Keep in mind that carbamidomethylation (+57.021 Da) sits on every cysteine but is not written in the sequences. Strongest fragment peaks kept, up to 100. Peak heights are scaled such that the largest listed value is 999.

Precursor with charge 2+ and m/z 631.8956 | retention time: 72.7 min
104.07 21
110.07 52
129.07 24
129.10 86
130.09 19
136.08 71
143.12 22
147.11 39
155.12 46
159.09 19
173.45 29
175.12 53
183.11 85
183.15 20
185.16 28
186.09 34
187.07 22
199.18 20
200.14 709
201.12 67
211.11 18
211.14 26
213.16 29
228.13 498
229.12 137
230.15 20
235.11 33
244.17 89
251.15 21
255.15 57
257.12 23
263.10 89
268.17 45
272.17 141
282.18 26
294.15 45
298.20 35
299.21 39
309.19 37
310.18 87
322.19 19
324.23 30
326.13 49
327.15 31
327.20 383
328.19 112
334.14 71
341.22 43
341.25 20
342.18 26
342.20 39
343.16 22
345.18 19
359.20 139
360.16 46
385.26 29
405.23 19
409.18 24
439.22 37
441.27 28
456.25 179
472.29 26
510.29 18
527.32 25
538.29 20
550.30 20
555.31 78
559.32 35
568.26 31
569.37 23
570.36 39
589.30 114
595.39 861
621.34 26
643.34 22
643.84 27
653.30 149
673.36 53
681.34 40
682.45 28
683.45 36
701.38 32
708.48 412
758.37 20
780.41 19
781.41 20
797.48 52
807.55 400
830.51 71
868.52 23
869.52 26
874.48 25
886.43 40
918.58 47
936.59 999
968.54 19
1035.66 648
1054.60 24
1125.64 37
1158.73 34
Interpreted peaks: y1 at 175.12 | LP-CO internal at 183.15 | LV-CO internal at 185.16 | a2 at 200.14 | VE-CO internal at 201.12 | b2-NH3 at 211.11 | LP internal at 211.14 | LV internal at 213.16 | b2 at 228.13 | VE internal at 229.12 | y2-NH3 at 255.15 | y2 at 272.17 | y5²⁺ at 298.20 | a3 at 299.21 | b3-H2O at 309.19 | b3-NH3 at 310.18 | LPL internal at 324.23 | b3 at 327.20 | VEV internal at 328.19 | LVE internal at 342.20 | y3 at 385.26 | b4-NH3 at 439.22 | LVEV internal at 441.27 | b4 at 456.25 | a5 at 527.32 | b5-NH3 at 538.29 | b5 at 555.31 | y5 at 595.39 | y6 at 708.48 | y7 at 807.55 | y8-H2O at 918.58 | y8 at 936.59 | y9 at 1035.66
Candidate peptides:
- NLVEVLPLIPR	secure
Molecular formula: C59H103N15O15 | Calculated mass: 1261.7758 Da | Intensity explained: 71% | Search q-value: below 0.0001 | Protein match: Deoxyribonuclease (SMUL_0865, A0AA86E1U4) | Measured neutral mass: 1261.777 Da | Residues whose order the peaks leave open: N1-L2, P7-L8

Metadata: The study's record names Sulfurospirillum multivorans and Sulfurospirillum cavolei NBRC 109482. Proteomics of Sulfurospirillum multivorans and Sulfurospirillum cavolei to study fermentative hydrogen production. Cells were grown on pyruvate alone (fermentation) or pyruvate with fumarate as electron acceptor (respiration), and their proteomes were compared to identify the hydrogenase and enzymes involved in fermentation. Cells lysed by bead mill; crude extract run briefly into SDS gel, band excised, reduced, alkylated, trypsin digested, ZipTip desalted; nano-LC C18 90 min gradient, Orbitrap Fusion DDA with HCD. Conditions of this sample: material: cells; extract: crude extract, short SDS gel cleanup. Digestion of the proteins employed trypsin. The instrument in this experiment was Orbitrap Fusion; ions were fragmented by HCD.